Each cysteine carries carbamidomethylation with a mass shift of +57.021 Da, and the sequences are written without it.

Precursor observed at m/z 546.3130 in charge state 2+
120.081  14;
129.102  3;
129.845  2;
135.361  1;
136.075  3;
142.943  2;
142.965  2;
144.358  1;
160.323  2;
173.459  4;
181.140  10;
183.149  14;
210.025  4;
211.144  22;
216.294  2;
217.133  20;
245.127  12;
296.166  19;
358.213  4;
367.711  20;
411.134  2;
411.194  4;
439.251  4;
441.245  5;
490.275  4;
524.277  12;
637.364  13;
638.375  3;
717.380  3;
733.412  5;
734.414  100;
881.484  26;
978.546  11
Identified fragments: 181.140 y1, 296.166 y2, 411.194 y3, 524.277 y4, 637.364 y5, 734.414 y6, 367.711 y6²⁺, 881.484 y7, 441.245 y7²⁺, 211.144 b2, 358.213 b3, 183.149 a2, 217.133 int PF-CO, 245.127 int PF, 120.081 Imm-F
Shortlist:
1. LPFPIIDDR(+6), 0.99
PTMs: a heavy SILAC label on R9
Formula: C45[13C]6H80N12O14
Matched intensity: 84%
Protein: Peroxiredoxin-6 (PRDX6, P30041)
Residues: 98-106
Taxon: Homo sapiens

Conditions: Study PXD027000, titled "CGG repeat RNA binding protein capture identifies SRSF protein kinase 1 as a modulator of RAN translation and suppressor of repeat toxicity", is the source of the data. Organism: Homo sapiens. Protease used: trypsin. Mass spectrometer: Orbitrap Fusion. Fragmentation method: HCD.